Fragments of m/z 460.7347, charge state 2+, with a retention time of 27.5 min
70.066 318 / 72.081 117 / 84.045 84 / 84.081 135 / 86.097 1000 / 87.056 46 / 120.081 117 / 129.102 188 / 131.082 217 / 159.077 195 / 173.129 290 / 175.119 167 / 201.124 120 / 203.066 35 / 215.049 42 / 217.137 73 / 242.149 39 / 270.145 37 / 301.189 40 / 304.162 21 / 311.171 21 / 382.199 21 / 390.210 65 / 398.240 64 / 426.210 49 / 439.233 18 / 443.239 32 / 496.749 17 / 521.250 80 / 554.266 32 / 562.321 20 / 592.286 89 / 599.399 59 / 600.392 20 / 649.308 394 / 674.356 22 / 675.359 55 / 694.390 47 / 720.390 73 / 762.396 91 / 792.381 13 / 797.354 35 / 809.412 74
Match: SALGAMSQR, 99%
Modified residues: none; Calculated mass: 919.4546 Da; Mass error: +0.3 ppm; Matched intensity: 52%; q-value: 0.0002; Protein match: Protein PIMREG (Pimreg, Q8BFY7); Protein positions: 89-97; Species: Mus musculus; Observed mass: 919.455 Da; Residues whose order the peaks leave open: S1-A2, S7-Q8
Fragment ions: 175.12: y1 | 390.21: y3 | 521.25: y4 | 592.29: y5 | 649.31: y6 | 762.40: y7 | 159.08: b2 | 311.17: b4-H2O | 131.08: a2 | 242.15: internal ALG | 84.05: imm(Q-NH3) | 86.10: imm(L/I)

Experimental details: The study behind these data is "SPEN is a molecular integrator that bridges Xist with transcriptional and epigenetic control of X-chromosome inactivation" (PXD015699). Organism of origin: Mus musculus. Cleaved with trypsin. Fragment spectra were generated by HCD and measured on Q Exactive HF-X.